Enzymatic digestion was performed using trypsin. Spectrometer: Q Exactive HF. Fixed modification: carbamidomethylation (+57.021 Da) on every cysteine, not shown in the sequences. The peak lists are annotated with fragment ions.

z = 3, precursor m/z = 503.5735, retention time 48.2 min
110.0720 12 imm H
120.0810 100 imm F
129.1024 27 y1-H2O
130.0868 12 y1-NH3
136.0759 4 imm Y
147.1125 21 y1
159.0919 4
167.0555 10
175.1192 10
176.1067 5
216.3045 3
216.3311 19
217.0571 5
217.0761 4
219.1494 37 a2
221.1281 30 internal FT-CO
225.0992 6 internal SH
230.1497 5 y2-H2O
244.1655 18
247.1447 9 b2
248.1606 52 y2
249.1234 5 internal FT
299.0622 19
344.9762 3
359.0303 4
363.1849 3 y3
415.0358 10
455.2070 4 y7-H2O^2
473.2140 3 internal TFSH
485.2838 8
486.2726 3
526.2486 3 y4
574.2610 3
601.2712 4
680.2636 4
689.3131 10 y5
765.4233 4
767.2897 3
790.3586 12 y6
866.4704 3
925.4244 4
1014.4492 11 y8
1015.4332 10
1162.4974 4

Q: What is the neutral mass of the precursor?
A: It comes to 1507.699 Da, via (m/z − 1.00728) × 3.

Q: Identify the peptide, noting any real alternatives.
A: VFTFSHTYYDTK [confident]

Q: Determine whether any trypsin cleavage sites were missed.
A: None.

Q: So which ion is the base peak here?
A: m/z 120.0810, ion imm F, the immonium ion of phenylalanine.